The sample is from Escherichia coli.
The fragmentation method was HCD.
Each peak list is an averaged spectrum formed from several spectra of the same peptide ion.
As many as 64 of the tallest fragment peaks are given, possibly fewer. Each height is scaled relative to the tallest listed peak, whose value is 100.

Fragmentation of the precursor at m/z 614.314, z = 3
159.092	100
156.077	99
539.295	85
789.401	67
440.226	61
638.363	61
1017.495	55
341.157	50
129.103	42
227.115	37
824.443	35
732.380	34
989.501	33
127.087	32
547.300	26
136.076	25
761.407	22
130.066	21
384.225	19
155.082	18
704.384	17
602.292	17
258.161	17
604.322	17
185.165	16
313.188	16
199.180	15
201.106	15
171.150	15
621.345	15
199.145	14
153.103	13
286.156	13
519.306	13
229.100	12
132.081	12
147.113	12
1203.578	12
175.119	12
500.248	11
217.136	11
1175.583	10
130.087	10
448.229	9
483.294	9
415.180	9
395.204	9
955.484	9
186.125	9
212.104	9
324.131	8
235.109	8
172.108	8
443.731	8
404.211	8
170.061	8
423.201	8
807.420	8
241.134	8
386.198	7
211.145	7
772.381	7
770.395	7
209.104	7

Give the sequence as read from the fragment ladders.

Since the precursor at m/z 614.314 has charge 3+, its neutral mass is 1839.920 Da.

y series | from C-terminus | start H2O + H+ (19.018):
y1 156.077: +137.059 = H
y2 227.115: +71.038 = A
y3 341.157: +114.042 = N
y4 440.226: +99.069 = V
y5 539.295: +99.069 = V
y6 638.363: +99.068 = V
y7 824.443: +186.080 = W
y8 955.484: +131.041 = M
Whole peptide (MH+) minus the last y ion: 885.44 = unidentified residues

b ions, from the N-terminus, starting at a proton (1.007):
b? 448.229: +447.222 = unidentified residues
b? 547.300: +99.071 = V
b? 604.322: +57.022 = G
b? 732.380: +128.058 = Q
b? 789.401: +57.021 = G
b? 1017.495: +228.094 = maybe D + L/I, or E + V, or M + P, or N + N; order not shown
b? 1203.578: +186.083 = W

Joining the ladders at b 789.401 and y 955.484: 97.05 = P

Combined: [447.222 Da]VGQGPMWVVVNAH. These steps give only the mass of each gap.

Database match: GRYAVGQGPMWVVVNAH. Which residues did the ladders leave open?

GRYA accounts for the 447.222 gap (calc. 447.223).
Total: 1839.920 Da calculated, 1839.920 Da from the precursor.

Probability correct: 0.99
Peak assignments: 156.077: y1, 227.115: y2, 341.157: y3, 440.226: y4, 539.295: y5, 638.363: y6, 824.443: y7, 955.484: y8, 448.229: b4, 547.300: b5, 604.322: b6, 732.380: b7, 789.401: b8, 395.204: b8++, 443.731: b9++, 1017.495: b10, 1203.578: b11, 602.292: b11++, 209.104: y2-H2O, 324.131: y3-NH3, 423.201: y4-NH3, 212.104: y4-NH3++, 807.420: y7-NH3, 404.211: y7-NH3++, 772.381: b8-NH3, 386.198: b8-H2O++, 500.248: b10-H2O++, 519.306: a5, 704.384: a7, 761.407: a8, 989.501: a10, 1175.583: a11, 127.087: internal GP-CO, 155.082: internal GP, 171.150: internal VV-CO, 199.145: internal VV, 201.106: internal PM-CO, 229.100: internal PM, 235.109: internal YA, 258.161: internal WV-CO, 286.156: internal WV, 313.188: internal VVN, 384.225: internal VVNA, 415.180: internal PMW, 136.076: immonium Y, 159.092: immonium W